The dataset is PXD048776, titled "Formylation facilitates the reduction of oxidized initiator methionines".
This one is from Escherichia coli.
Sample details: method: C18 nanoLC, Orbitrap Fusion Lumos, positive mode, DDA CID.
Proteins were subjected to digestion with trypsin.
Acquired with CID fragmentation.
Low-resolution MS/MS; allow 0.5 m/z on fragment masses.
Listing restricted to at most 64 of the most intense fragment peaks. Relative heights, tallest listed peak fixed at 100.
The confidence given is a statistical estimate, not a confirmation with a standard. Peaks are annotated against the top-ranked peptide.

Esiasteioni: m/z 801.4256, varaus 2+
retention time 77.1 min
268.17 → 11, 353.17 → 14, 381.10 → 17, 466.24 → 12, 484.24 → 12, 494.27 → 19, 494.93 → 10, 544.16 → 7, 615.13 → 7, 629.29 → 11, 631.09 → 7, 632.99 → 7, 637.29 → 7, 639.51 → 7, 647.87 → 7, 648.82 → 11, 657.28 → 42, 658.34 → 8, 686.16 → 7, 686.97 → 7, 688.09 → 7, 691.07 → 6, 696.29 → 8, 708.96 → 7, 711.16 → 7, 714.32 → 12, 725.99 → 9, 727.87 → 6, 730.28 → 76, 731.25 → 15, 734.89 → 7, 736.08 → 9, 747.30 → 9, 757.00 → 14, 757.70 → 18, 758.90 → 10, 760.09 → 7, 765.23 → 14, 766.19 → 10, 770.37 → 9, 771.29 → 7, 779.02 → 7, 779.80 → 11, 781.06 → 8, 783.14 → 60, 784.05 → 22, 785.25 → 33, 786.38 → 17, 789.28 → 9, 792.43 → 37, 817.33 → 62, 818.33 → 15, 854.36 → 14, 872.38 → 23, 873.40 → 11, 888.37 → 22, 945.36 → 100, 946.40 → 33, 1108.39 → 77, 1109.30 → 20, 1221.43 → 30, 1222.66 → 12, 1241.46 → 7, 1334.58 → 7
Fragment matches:
730.28 y6+
817.33 y7+ +S
888.37 y8+ +A
945.36 y9+ +G
1108.39 y10+ +Y
1221.43 y11+ +L
1334.58 y12+ +I
268.17 b3+ +PGI
381.10 b4+ +I
494.27 b5+ +L
657.28 b6+ +Y
714.32 b7+ +G
785.25 b8+ +A
872.38 b9+ +S
1241.46 b13+
615.13 y5-H2O+
696.29 b7-H2O+
854.36 b9-H2O+
353.17 a4+
466.24 a5+
629.29 a6+
792.43 p-H2O++
658.34 b6+ 13C
731.25 y6+ 13C
786.38 b8+ 13C
818.33 y7+ 13C
873.40 b9+ 13C
946.40 y9+ 13C
1109.30 y10+ 13C
Potential peptides:
1. PGIILYGASPSGQWR, probability 99%
Elemental formula: C74H112N20O20
Calculated mass: 1600.8362 Da
Error: +0.3 ppm
Share of listed intensity explained: 67%
Backbone bonds with an ion: 8 of 14
From protein: Alanine racemase, catabolic (dadX, Q8X4I9)
Species: Escherichia coli